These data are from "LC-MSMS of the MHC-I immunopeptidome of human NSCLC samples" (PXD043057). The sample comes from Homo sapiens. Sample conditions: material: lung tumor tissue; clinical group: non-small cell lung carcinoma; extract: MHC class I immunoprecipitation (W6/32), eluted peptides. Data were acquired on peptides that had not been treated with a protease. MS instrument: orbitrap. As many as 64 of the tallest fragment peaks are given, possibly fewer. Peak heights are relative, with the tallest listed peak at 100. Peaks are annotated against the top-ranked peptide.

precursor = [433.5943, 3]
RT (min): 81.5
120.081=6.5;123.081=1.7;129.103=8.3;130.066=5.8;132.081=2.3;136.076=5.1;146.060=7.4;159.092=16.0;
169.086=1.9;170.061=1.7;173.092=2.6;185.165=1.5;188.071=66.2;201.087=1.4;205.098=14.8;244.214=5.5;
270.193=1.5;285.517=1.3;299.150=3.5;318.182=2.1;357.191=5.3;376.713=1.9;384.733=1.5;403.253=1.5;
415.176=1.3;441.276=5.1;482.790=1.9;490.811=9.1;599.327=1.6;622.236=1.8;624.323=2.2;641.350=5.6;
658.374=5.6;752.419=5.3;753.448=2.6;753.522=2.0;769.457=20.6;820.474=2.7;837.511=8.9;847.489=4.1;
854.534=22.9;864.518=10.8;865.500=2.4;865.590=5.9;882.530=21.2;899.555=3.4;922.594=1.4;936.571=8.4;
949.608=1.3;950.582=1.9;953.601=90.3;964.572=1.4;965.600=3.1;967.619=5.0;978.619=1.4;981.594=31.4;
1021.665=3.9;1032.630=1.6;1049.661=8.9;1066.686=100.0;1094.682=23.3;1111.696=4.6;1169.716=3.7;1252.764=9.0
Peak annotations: 205.098 [y1+ +W] | 318.182 [y2+ +L] | 201.087 [b2+ +AE] | 357.191 [b3+ +R] | 641.350 [b6+ +GAR] | 882.530 [b8+ +KI] | 981.594 [b9+ +V] | 1094.682 [b10+ +L] | 624.323 [b6-NH3+] | 752.419 [b7-NH3+] | 376.713 [b7-NH3++] | 864.518 [b8-H2O+] | 865.500 [b8-NH3+] | 964.572 [b9-NH3+] | 482.790 [b9-NH3++] | 173.092 [a2+] | 854.534 [a8+] | 953.601 [a9+] | 1066.686 [a10+] | 159.092 [imm W]
Proposed peptide: AERGARKIVLW [firm]
Mods: none; Chemical formula: C59H99N19O14; Theoretical neutral mass: 1297.7619 Da; Precursor error: -0.6 ppm; Share of listed intensity explained: 59%; Backbone bonds with an ion: 6 of 10; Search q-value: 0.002; From protein: Short-chain dehydrogenase/reductase 3 (DHRS3, O75911); Residues: 59-69; Organism: Homo sapiens; Order not shown by the fragments: A1-E2, G4-R6, K7-I8